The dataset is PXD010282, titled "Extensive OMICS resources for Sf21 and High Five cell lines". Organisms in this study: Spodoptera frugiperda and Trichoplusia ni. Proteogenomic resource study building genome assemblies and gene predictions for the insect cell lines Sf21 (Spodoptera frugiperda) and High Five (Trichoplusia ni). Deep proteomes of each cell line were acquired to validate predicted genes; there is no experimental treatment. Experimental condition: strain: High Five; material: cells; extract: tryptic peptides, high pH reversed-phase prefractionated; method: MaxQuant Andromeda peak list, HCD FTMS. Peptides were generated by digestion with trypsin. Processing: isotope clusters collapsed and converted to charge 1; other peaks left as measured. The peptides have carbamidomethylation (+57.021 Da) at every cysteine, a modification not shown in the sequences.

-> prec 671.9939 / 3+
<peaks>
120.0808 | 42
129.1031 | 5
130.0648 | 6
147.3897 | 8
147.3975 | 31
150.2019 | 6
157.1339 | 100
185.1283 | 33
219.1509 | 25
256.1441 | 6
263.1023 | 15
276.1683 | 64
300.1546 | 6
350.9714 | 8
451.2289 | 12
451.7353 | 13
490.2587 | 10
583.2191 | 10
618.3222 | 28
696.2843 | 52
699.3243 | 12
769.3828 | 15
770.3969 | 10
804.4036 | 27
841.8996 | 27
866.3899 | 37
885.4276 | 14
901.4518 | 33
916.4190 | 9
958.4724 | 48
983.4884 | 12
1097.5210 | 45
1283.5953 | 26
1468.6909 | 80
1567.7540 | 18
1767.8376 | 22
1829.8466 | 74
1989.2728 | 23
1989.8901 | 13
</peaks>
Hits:
- AIFDVANWNDVSSRYEK (very strong, 99%)
PTMs: none; Mass error: +0.3 ppm; Protein's organism: Trichoplusia ni; Measured neutral mass: 2012.960 Da
Peak annotations: 157.1339 = a2; 1468.6909 = y12; 1829.8466 = y15; 1097.5210 = y9; 120.0808 = immonium F; 185.1283 = b2; 841.8996 = y14++; 1283.5953 = y10; 1567.7540 = y13; 769.3828 = y6; 263.1023 = internal-FD; 699.3243 = y11++; 983.4884 = y8; 129.1031 = y1-H2O